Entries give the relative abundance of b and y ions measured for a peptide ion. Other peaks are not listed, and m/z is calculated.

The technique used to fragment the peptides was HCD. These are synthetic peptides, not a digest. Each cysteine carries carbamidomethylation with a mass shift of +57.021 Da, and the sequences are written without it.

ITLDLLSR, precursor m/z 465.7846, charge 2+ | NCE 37
817.478;650 [y7]
716.430;820 [y6]
603.346;710 [y5]
556.334;10 [b5]
488.319;1000 [y4]
443.250;70 [b4]
375.235;190 [y3]
262.151;140 [y2]
215.139;300 [b2]
175.119;260 [y1]

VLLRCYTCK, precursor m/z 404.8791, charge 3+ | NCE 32
887.386;60 [y6]
731.285;80 [y5]
571.254;30 [y4]
557.281;810 [y8^2+]
500.739;1000 [y7^2+]
444.197;100 [y6^2+]
408.191;130 [y3]
307.143;430 [y2]
213.160;80 [b2]
147.113;560 [y1]

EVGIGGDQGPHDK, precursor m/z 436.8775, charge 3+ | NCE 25
910.401;130 [y9]
853.380;10 [y8]
796.358;20 [y7]
681.331;30 [y6]
590.291;10 [y12^2+]
553.273;100 [y5]
540.757;240 [y11^2+]
512.246;50 [y10^2+]
496.251;40 [y4]
455.704;1000 [y9^2+]
427.194;90 [y8^2+]
399.199;20 [y3]
398.683;40 [y7^2+]
341.169;40 [y6^2+]
286.140;10 [b3]
262.140;50 [y2]
229.118;40 [b2]
147.113;20 [y1]

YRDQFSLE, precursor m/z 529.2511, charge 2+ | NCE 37
910.442;110 [b7]
797.358;630 [b6]
710.326;270 [b5]
563.257;470 [b4]
435.199;320 [b3]
399.182;50 [b6^2+]
320.172;110 [b2]
282.132;40 [b4^2+]
261.145;280 [y2]
148.060;1000 [y1]

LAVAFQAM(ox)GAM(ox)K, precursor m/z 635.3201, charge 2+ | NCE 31
1156.549;50 [y11]
1085.512;190 [y10]
986.443;680 [y9]
976.492;10 [b10]
915.406;660 [y8]
768.338;390 [y7]
701.398;10 [b7]
640.279;510 [y6]
630.361;20 [b6]
578.778;20 [y11^2+]
569.242;190 [y5]
543.260;70 [y10^2+]
502.302;40 [b5]
493.725;50 [y9^2+]
458.207;200 [y8^2+]
422.207;200 [y4]
384.673;40 [y7^2+]
365.185;30 [y3]
355.234;190 [b4]
294.148;100 [y2]
284.197;610 [b3]
185.128;1000 [b2]
147.113;70 [y1]

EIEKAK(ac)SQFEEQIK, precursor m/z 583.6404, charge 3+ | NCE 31
1249.642;80 [y10]
1232.616;30 [b10]
1178.605;40 [y9]
1008.500;230 [y8]
956.505;40 [b8]
921.468;150 [y7]
828.446;20 [b7]
810.436;160 [y13^2+]
793.409;1000 [y6]
753.894;320 [y12^2+]
741.414;60 [b6]
689.372;210 [y11^2+]
646.341;740 [y5]
589.806;20 [y9^2+]
517.298;350 [y4]
461.237;40 [y7^2+]
397.208;80 [y6^2+]
388.255;120 [y3]
260.197;160 [y2]
243.134;80 [b2]
147.113;200 [y1]

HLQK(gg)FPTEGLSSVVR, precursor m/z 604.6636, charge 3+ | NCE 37
1191.637;80 [y11]
1044.568;500 [y10]
947.516;410 [y9]
846.468;650 [y8]
768.415;210 [b5]
717.425;1000 [y7]
660.404;160 [y6]
621.347;130 [b4]
547.320;560 [y5]
460.288;210 [y4]
379.209;150 [b3]
274.187;90 [y2]
251.150;400 [b2]
175.119;270 [y1]

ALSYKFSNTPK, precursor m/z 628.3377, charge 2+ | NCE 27
1071.547;480 [y9]
1012.510;320 [b9]
984.515;190 [y8]
911.462;60 [b8]
821.452;290 [y7]
797.419;30 [b7]
710.387;90 [b6]
693.357;490 [y6]
592.819;220 [y10^2+]
563.319;30 [b5]
546.288;170 [y5]
536.277;900 [y9^2+]
492.761;160 [y8^2+]
459.256;50 [y4]
435.224;40 [b4]
411.229;70 [y7^2+]
345.213;100 [y3]
272.160;200 [b3]
244.166;1000 [y2]
185.128;360 [b2]
147.113;130 [y1]

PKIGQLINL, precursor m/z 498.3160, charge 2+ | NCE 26
898.572;70 [y8]
864.530;230 [b8]
770.477;100 [y7]
750.487;1000 [b7]
657.393;10 [y6]
637.403;380 [b6]
524.319;110 [b5]
472.313;30 [y4]
432.769;380 [b8^2+]
396.261;20 [b4]
375.747;60 [b7^2+]
359.229;60 [y3]
339.239;80 [b3]
319.205;60 [b6^2+]
246.145;690 [y2]
226.155;180 [b2]
132.102;140 [y1]

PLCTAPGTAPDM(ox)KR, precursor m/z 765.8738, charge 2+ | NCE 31
1320.604;70 [y12]
1160.573;130 [y11]
1059.525;150 [y10]
988.488;1000 [y9]
891.435;50 [y8]
834.414;20 [y7]
733.366;40 [y6]
662.329;90 [y5]
660.805;110 [y12^2+]
543.260;160 [b5]
494.748;70 [y9^2+]
472.222;90 [b4]
450.249;70 [y3]
371.175;230 [b3]
211.144;120 [b2]
175.119;70 [y1]